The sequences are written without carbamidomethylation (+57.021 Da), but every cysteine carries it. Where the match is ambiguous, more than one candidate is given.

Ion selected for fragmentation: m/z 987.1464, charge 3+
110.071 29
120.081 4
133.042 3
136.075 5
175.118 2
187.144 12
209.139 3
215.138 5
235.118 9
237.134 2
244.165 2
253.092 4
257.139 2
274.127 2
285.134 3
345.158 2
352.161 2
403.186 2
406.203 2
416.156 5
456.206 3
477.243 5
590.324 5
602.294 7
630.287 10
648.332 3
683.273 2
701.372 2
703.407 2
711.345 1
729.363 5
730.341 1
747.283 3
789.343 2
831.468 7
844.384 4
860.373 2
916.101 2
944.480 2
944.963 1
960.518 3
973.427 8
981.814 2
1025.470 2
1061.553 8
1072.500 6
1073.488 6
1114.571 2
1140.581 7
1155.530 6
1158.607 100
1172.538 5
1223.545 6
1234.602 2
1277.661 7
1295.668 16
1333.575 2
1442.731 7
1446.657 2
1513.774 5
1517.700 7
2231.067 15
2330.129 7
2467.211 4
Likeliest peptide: TLYDHVDEVTCLAFHPTEQILASGSR (prob. 0.99)
Elemental formula: C129H199N35O43S
Theoretical neutral mass: 2958.4182 Da
Precursor error: -0.3 ppm
Intensity explained: 89%
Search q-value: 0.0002
Neutral mass: 2958.417 Da
Labelled peaks:
y11: 1158.607
Imm-H: 110.071
y12: 1295.668
y20: 2231.067
a2: 187.144
b5: 630.287
int(HP): 235.118
b8: 973.427
y10: 1061.553
y21: 2330.129
a5: 602.294
y12-H2O: 1277.661
b13: 1517.700
y8: 831.468
y11-H2O: 1140.581
y13: 1442.731
b10-H2O: 1155.530
b9: 1072.500
y6: 590.324
y14: 1513.774
Imm-Y: 136.075
b2: 215.138
b6: 729.363
int(YDH): 416.156
y5: 477.243
y22: 2467.211
int(DH): 253.092
b7: 844.384
Imm-F: 120.081
y12 2+: 648.332
y9: 960.518
int(FH): 285.134
int(PTEQ): 456.206
Imm-C(cam): 133.042
int(HV-CO): 209.139
y4: 406.203
int(DHV): 352.161
int(FH-CO): 257.139
int(HV): 237.134
b12: 1446.657
y1: 175.118
b11: 1333.575
int(CLA): 345.158
y7: 703.407
y17 2+: 944.480
b6-H2O: 711.345

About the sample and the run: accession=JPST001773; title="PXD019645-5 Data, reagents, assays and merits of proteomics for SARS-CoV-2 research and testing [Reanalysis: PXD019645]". Cleavage enzyme: trypsin. Instrument | Orbitrap Fusion Lumos.